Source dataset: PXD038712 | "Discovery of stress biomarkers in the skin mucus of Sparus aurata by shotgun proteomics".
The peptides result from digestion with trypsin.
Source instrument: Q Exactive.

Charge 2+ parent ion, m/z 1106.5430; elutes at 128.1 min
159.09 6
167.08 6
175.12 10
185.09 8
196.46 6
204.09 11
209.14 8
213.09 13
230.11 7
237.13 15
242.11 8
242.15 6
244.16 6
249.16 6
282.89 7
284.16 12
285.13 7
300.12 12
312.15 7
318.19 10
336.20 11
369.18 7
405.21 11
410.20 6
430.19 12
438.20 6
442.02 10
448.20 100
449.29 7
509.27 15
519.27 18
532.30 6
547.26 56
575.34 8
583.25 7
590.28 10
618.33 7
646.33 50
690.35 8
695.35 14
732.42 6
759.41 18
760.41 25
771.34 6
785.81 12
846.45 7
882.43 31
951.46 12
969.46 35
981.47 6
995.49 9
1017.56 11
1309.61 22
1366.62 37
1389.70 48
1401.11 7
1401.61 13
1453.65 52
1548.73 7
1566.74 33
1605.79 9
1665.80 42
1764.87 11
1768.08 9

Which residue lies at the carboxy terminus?
Lysine, K.

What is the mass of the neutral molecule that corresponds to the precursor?
2211.071 Da, the result of (m/z minus 1.00728) times 2.

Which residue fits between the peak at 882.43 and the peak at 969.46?
gap=87.03; residue=serine (S); residue mass=87.03

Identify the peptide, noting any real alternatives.
YFHVVISGPQDSPFEGGTFK - 99%

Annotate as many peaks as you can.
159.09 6 ?
167.08 6 int. SP-H2O
175.12 10 ?
185.09 8 int. SP
196.46 6 ?
204.09 11 ?
209.14 8 int. HV-CO
213.09 13 ?
230.11 7 ?
237.13 15 int. HV
242.11 8 int. SGP
242.15 6 ?
244.16 6 ?
249.16 6 ?
282.89 7 ?
284.16 12 ?
285.13 7 int. FH
300.12 12 int. DSP
312.15 7 ?
318.19 10 ?
336.20 11 int. HVV
369.18 7 ?
405.21 11 ?
410.20 6 ?
430.19 12 b3-H2O
438.20 6 ?
442.02 10 ?
448.20 100 b3
449.29 7 int. HVVI
509.27 15 y5
519.27 18 a4
532.30 6 ?
547.26 56 b4
575.34 8 ?
583.25 7 ?
590.28 10 ?
618.33 7 a5
646.33 50 b5
690.35 8 ?
695.35 14 ?
732.42 6 ?
759.41 18 b6
760.41 25 ?
771.34 6 ?
785.81 12 ?
846.45 7 b7
882.43 31 y8
951.46 12 y18²⁺
969.46 35 y9
981.47 6 ?
995.49 9 ?
1017.56 11 ?
1309.61 22 y12
1366.62 37 y13
1389.70 48 ?
1401.11 7 ?
1401.61 13 ?
1453.65 52 y14
1548.73 7 y15-H2O
1566.74 33 y15
1605.79 9 ?
1665.80 42 y16
1764.87 11 y17
1768.08 9 ?

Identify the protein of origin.
Ubiquitin conjugating enzyme E2 N (ube2nb, A0A671UG88), residues 44 to 63 (not unique: other genes encoding it, 1).

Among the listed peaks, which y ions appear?
y5, y8, y9, y12, y13, y14, y15, y16, y17 and y18.

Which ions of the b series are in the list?
b3, b4, b5, b6 and b7.